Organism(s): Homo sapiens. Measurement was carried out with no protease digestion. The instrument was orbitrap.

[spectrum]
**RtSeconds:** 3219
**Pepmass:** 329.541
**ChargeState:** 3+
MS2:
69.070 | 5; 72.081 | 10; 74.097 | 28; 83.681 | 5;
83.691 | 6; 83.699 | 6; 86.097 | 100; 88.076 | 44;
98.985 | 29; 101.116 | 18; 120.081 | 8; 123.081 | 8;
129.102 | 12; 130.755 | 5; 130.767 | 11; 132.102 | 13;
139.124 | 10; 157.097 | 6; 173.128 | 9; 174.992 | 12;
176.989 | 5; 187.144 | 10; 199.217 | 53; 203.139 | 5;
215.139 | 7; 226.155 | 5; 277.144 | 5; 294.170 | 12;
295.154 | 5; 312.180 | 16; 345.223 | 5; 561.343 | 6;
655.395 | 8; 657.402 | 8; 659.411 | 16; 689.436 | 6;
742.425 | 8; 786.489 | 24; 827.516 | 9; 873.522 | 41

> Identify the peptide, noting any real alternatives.
ISPKVKMAL, probability 99%

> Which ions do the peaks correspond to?
72.081 = imm V; 86.097 = imm L/I; 132.102 = y1; 173.128 = a2; 203.139 = y2; 345.223 = y6 2+; 561.343 = y5; 655.395 = int. PKVKMA; 689.436 = y6; 786.489 = y7; 873.522 = y8